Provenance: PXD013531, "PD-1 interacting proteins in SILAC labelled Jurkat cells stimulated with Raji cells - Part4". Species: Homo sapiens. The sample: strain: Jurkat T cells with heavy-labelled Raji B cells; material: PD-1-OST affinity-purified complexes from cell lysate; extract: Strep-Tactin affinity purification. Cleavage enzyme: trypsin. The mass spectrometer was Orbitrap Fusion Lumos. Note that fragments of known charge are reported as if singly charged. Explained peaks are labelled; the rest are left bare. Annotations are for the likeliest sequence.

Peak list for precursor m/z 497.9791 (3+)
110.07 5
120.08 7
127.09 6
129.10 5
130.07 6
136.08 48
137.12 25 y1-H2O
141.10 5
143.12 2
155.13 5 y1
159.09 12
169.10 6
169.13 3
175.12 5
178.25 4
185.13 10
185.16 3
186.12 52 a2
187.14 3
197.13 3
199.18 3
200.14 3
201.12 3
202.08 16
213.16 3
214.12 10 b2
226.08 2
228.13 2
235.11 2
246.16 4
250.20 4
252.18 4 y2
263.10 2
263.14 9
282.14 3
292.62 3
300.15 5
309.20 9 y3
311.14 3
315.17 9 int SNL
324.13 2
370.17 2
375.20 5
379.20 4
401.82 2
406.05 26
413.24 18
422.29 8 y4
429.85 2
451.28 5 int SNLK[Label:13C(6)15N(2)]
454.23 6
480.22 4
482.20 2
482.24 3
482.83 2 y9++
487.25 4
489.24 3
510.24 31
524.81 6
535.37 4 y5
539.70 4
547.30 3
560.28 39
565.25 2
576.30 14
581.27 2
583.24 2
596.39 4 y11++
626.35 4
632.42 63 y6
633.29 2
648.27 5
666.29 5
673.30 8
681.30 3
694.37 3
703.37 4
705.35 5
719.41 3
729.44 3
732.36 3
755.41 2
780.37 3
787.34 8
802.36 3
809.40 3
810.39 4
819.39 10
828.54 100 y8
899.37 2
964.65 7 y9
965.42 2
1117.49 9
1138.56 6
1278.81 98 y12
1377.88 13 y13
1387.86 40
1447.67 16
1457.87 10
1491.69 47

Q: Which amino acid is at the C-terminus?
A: K (lysine).

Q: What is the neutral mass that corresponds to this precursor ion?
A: Subtract 1.00728 from the m/z and multiply the result by 3: 1490.915 Da.

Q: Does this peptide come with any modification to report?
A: Yes; a heavy SILAC label on K6 and a heavy SILAC label on K14.

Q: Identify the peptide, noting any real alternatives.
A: NVSNLK[Label:13C(6)15N(2)]PVPLIGPK[Label:13C(6)15N(2)] (99%)

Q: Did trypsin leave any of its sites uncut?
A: Missed cleavages: none.

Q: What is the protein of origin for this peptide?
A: Saccharopine dehydrogenase-like oxidoreductase (SCCPDH, Q8NBX0), residues 215 to 228.

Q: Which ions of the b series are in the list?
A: b2.

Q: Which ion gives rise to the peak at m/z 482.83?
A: The peak at m/z 482.83 is y9++: the last 9 residues (KPVPLIGPK), charge 2+.